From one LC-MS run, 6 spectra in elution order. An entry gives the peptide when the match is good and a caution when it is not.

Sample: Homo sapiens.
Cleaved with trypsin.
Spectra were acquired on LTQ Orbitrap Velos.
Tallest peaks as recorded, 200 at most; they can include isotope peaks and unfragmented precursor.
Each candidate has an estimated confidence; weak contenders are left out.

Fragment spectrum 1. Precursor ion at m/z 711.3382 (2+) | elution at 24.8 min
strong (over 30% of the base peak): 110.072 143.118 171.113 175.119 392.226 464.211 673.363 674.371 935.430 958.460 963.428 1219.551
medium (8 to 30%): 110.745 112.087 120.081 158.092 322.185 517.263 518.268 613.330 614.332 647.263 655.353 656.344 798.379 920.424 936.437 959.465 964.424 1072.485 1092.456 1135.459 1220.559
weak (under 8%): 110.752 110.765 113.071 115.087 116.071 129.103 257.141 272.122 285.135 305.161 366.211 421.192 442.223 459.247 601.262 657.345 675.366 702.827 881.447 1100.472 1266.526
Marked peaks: 175.119 is y1, 322.185 is y2, 459.247 is y3, 958.460 is y7, 171.113 is b2, 464.211 is b5, 963.428 is b9, 1100.472 is b10, 158.092 is y1-NH3, 305.161 is y2-NH3, 442.223 is y3-NH3, 1135.459 is y9-NH3, 143.118 is a2, 935.430 is a9, 1072.485 is a10, 702.827 is parent-NH3 2+, 257.141 is internal HF-CO, 285.135 is internal HF, 110.072 is immonium H, 112.087 is immonium R-NH3, 120.081 is immonium F, 936.437 is a9 isotope, 959.465 is y7 isotope, 964.424 is b9 isotope
Best match: AVVGDAQYHHFR, carrying a sodium ion in place of a proton (+21.982 Da) at an undetermined site - less likely, 35%
Measured neutral mass: 1420.662 Da

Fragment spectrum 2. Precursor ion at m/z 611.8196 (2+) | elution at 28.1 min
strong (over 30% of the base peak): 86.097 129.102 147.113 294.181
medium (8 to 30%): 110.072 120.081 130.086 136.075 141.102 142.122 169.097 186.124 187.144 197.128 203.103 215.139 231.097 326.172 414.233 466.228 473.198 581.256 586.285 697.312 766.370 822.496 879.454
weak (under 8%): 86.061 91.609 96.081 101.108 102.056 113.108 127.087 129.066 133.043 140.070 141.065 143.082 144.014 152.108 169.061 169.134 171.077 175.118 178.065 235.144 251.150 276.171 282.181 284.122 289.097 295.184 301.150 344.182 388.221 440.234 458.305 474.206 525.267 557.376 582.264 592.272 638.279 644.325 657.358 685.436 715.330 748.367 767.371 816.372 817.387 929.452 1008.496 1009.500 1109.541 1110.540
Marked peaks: 147.113 is y1, 294.181 is y2, 466.228 is y4, 581.256 is y5, 766.370 is y6, 879.454 is y7, 440.234 is y7 2+, 1008.496 is y8, 1109.541 is y9, 215.139 is b2, 344.182 is b3, 929.452 is b8, 129.102 is y1-H2O, 130.086 is y1-NH3, 276.171 is y2-H2O, 748.367 is y6-H2O, 197.128 is b2-H2O, 326.172 is b3-H2O, 187.144 is a2, 203.103 is internal TE-CO, 231.097 is internal TE, 301.150 is internal K(cam)D, 414.233 is internal IK(cam)D, 473.198 is internal K(cam)DGD, 86.097 is immonium L/I, 101.108 is immonium K, 102.056 is immonium E, 120.081 is immonium F, 295.184 is y2 isotope, 474.206 is internal K(cam)DGD isotope, 582.264 is y5 isotope, 767.371 is y6 isotope, 1009.500 is y8 isotope, 1110.540 is y9 isotope
Best match: ITEIK(cam)DGDFK - more likely than not, 75%
Measured neutral mass: 1221.625 Da

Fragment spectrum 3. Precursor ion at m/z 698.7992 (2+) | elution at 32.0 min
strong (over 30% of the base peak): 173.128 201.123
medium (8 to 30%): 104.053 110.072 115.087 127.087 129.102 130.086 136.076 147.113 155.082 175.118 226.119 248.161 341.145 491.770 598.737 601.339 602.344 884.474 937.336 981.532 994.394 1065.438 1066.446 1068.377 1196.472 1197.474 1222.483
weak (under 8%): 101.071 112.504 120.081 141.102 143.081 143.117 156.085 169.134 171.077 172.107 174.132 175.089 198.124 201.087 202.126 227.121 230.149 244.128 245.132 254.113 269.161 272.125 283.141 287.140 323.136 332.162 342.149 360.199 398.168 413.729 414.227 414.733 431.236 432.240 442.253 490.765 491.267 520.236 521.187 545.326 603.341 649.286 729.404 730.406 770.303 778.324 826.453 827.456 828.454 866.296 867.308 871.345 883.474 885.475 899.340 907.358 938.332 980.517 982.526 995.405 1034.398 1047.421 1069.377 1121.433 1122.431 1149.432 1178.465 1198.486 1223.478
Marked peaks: 147.113 is y1, 248.161 is y2, 649.286 is y5, 778.324 is y6, 907.358 is y7, 994.394 is y8, 1065.438 is y9, 1196.472 is y10, 598.737 is y10 2+, 201.123 is b2, 332.162 is b3, 899.340 is b8, 1149.432 is b10, 129.102 is y1-H2O, 130.086 is y1-NH3, 230.149 is y2-H2O, 1047.421 is y9-H2O, 1178.465 is y10-H2O, 173.128 is a2, 871.345 is a8, 1121.433 is a10, 245.132 is internal LM, 104.053 is immonium M, 136.076 is immonium Y, 174.132 is a2 isotope, 202.126 is b2 isotope, 995.405 is y8 isotope, 1066.446 is y9 isotope, 1122.431 is a10 isotope, 1197.474 is y10 isotope, 1198.486 is y10 2nd isotope
Best match: SLMASEEEYSTK with a sodium ion in place of a proton (+21.982 Da); the site is not settled - highly likely, 90%
Measured neutral mass: 1395.584 Da

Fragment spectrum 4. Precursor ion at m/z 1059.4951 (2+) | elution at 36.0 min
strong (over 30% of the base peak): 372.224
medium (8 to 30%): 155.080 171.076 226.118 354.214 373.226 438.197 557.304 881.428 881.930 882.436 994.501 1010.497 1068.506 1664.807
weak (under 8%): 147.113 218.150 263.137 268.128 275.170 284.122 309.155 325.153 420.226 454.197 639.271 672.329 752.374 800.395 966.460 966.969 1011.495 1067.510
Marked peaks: 147.113 is y1, 218.150 is y2, 275.170 is y3, 372.224 is y4, 557.304 is y6, 672.329 is y7, 800.395 is y9, 1010.497 is y11, 1067.510 is y12, 1664.807 is y19, 881.428 is y20 2+, 966.460 is y22 2+, 454.197 is b5, 354.214 is y4-H2O, 155.080 is internal GP, 171.076 is internal P(ox)G, 226.118 is internal QP, 268.128 is internal P(ox)GP, 309.155 is internal GPPG, 325.153 is internal GPP(ox)G, 420.226 is internal PPGPA, 373.226 is y4 isotope, 881.930 is y20 2+ isotope, 882.436 is y20 2+ 2nd isotope, 966.969 is y22 2+ isotope, 1011.495 is y11 isotope
Best match: GEP(ox)GPPGPAGFAGPP(ox)GADGQPGAK - more likely than not, 65%
Measured neutral mass: 2116.976 Da

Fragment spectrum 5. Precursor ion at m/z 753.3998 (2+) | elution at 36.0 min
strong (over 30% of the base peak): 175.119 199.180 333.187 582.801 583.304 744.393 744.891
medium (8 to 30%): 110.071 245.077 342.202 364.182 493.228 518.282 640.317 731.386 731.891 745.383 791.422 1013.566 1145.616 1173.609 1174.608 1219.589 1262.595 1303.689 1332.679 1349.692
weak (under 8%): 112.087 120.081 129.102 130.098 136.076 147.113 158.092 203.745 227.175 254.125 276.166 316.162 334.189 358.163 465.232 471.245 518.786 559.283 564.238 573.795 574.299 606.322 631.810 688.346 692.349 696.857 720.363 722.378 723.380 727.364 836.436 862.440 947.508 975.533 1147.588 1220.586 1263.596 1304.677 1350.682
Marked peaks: 175.119 is y1, 276.166 is y2, 333.187 is y3, 559.283 is y5, 1013.566 is y9, 640.317 is y11 2+, 696.857 is y12 2+, 227.175 is b2, 364.182 is b3, 493.228 is b4, 720.363 is b6, 947.508 is b8, 1173.609 is b10, 158.092 is y1-NH3, 316.162 is y3-NH3, 1262.595 is y11-NH3, 631.810 is y11-NH3 2+, 688.346 is y12-NH3 2+, 199.180 is a2, 465.232 is a4, 1145.616 is a10, 744.393 is parent-H2O 2+, 112.087 is immonium R-NH3, 334.189 is y3 isotope, 744.891 is parent-H2O 2+ isotope, 1174.608 is b10 isotope, 1263.596 is y11-NH3 isotope
Best match: IIDELNVKPEGTR + a sodium ion in place of a proton (+21.982 Da) (site open) - highly likely, 90%
Measured neutral mass: 1504.785 Da

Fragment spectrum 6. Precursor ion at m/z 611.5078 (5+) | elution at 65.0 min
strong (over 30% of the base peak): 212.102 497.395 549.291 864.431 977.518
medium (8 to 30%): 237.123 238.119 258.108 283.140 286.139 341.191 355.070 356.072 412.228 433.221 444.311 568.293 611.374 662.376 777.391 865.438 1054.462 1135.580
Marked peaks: 341.191 is y2, 412.228 is y3, 549.291 is y4, 662.376 is y5, 777.391 is y6, 864.431 is y7, 977.518 is y8, 1135.580 is y10, 568.293 is y10 2+, 286.139 is b3, 212.102 is internal PN, 258.108 is internal ADA, 283.140 is internal PNA, 865.438 is y7 isotope
Best match: VADALTNAVAHVDDMPNALSALSDLHAH(cam)K - less likely, 25%; else VADALTNAVAHVDDMPNALSALSDLHAHK(cam) - less likely, 10%
These differ only in where the modification sits.
Measured neutral mass: 3052.503 Da